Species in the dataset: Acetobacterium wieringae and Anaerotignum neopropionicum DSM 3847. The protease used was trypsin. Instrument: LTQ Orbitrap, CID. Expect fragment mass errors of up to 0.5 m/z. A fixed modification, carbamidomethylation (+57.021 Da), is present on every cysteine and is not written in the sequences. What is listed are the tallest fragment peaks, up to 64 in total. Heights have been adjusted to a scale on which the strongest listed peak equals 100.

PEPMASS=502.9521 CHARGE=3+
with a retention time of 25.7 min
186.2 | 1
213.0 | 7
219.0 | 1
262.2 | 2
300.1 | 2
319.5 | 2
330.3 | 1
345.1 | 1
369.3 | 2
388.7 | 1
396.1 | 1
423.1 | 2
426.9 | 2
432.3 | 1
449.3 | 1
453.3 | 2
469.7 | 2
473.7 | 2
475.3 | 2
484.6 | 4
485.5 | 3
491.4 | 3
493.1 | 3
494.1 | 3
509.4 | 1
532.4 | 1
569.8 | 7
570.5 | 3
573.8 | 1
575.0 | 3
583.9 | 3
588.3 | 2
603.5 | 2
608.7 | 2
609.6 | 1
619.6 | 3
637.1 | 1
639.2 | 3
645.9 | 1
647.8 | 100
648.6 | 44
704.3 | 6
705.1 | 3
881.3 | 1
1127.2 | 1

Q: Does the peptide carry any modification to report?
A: The answer is no.

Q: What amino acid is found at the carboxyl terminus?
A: That is lysine (K).

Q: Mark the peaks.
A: y9²⁺ = 569.8; y10²⁺ +V = 619.6; y11²⁺ +G = 647.8; y12²⁺ +I = 704.3; b2 +VI = 213.0

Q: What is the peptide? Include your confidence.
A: VIGVVDHVLHQYK
Conf.: very high, 98%

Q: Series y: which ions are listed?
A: y9, y10, y11 and y12.

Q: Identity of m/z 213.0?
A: That's b2 at m/z 213.0, in other words the first 2 residues (VI), charge 1+.

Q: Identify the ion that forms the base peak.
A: Peak m/z 647.8 -> y11²⁺: the last 11 residues (GVVDHVLHQYK), charge 2+.

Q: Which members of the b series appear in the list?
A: b2.